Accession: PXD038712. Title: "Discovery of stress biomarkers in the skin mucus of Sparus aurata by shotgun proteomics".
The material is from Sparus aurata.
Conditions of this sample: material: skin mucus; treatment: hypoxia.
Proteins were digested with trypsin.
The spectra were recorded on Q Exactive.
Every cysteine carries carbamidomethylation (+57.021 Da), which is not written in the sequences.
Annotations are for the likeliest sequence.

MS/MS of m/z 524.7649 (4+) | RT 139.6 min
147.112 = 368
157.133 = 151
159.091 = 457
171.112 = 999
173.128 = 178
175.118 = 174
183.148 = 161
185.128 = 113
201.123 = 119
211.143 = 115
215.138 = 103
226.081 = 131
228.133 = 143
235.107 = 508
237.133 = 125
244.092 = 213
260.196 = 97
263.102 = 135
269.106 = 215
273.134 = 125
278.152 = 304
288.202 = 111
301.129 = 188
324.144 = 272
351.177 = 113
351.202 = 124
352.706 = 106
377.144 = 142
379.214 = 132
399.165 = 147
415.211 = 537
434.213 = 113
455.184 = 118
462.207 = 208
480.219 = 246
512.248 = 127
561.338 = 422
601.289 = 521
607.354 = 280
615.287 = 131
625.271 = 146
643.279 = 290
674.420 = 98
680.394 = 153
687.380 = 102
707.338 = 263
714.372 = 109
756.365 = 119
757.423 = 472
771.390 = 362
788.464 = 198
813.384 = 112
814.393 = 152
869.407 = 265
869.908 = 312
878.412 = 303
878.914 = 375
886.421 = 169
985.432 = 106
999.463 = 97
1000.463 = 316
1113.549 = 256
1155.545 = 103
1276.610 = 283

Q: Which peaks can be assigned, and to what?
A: 147.112 is y1 +K; 278.152 is y2 +M; 415.211 is y3 +H; 601.289 is y4 +W; 714.372 is y5 +L; 771.390 is y6 +G; 886.421 is y7 +D; 1000.463 is y8 +N; 1113.549 is y9 +L; 1276.610 is y10 +Y; 707.338 is y11++ +H; 878.412 is y14++ +ENV; 171.112 is b2 +GI; 228.133 is b3 +G; 869.908 is y14-NH3++; 226.081 is int. EN-H2O; 237.133 is int. VH; 244.092 is int. EN; 269.106 is int. HM; 273.134 is int. HY-CO; 301.129 is int. HY; 324.144 is int. WH; 351.177 is int. NVH; 455.184 is int. WHM; 480.219 is int. ENVH; 159.091 is W immonium; 878.914 is y14++ 13C

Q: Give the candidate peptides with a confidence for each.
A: GIGIENVHYLNDGLWHMK
Conf.: 99%

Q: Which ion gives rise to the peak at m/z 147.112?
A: Ion y1 is the peak at m/z 147.112: the last residue (K), charge 1+.